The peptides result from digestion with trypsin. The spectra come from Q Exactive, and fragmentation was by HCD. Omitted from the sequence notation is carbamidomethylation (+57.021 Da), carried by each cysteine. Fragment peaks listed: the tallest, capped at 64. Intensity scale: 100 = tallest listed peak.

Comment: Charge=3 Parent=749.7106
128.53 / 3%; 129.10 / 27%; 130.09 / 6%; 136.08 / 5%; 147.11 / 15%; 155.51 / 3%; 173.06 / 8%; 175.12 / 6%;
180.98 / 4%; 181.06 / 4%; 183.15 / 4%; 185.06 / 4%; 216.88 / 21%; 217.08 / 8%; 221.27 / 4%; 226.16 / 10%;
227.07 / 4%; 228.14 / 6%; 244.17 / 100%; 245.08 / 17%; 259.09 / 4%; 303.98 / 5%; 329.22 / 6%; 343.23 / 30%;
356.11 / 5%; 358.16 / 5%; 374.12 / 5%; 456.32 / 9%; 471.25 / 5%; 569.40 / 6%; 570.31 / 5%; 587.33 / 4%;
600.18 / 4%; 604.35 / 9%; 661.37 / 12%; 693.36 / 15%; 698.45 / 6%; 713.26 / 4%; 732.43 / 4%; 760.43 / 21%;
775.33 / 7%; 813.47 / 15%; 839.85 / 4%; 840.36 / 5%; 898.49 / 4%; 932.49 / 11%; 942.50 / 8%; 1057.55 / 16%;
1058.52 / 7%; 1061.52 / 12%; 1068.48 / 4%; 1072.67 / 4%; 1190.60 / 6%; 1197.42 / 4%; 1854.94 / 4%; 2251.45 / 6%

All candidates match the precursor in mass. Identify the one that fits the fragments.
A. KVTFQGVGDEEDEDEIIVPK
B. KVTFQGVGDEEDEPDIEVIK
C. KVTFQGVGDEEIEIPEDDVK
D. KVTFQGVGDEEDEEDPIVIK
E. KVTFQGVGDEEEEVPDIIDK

A: KVTFQGVGDEEDEDEIIVPK.

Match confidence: 99%
Interpreted peaks: 129.10 [y1-18]; 130.09 [y1-17]; 147.11 [y1]; 173.06 [GD internal]; 217.08 [DE-28 internal]; 226.16 [y2-18]; 227.07 [DE-18 internal]; 244.17 [y2]; 245.08 [DE internal]; 259.09 [EE internal]; 329.22 [b3]; 343.23 [y3]; 356.11 [DEE-18 internal]; 358.16 [DEI internal]; 374.12 [DEE internal]; 456.32 [y4]; 471.25 [DEII internal]; 569.40 [y5]; 604.35 [b5]; 661.37 [b6]; 698.45 [y6]; 760.43 [b7]; 775.33 [b14^2]; 813.47 [y7]; 839.85 [b15^2]; 932.49 [b9]; 942.50 [y8]; 1057.55 [y9]; 1061.52 [b10]